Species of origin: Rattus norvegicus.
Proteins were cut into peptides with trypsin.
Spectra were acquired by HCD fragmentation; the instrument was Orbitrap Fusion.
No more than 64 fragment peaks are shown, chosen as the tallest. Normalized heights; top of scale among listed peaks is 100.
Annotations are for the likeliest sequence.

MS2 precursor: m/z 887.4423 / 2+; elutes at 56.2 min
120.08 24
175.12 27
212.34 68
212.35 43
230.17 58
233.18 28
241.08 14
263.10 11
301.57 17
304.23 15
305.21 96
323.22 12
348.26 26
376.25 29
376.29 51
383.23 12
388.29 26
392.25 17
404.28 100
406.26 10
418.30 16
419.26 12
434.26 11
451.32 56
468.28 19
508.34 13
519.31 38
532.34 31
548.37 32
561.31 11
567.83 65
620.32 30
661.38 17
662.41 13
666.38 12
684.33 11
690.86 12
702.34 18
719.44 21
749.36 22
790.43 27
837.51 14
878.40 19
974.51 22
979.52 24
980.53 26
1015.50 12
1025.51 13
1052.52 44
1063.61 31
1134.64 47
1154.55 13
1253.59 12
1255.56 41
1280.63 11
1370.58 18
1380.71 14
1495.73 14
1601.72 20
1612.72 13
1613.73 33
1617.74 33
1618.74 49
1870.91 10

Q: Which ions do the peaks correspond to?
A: 175.12 y1 +R; 620.32 y5; 749.36 y6 +E; 878.40 y7 +E; 1255.56 y10 +FTE; 1370.58 y11 +D; 404.28 b1 +[+304.2071]-V; 519.31 b2 +D; 666.38 b3 +F; 1025.51 b6 +TEE; 1154.55 b7 +E; 376.29 a1; 120.08 imm. F; 305.21 cleaved tag

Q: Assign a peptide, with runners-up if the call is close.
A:
1. [+304.2071]-VDFTEEEISNMR (probable)

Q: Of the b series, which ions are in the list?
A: b1, b2, b3, b6 and b7.

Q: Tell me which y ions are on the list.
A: y1, y5, y6, y7, y10 and y11.

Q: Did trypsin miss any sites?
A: It has none.

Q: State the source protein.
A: IQ motif containing GTPase activating protein 2 (Iqgap2, A0A8I6AM38), residues 172 to 183; the same sequence is also encoded elsewhere (other genes: 1).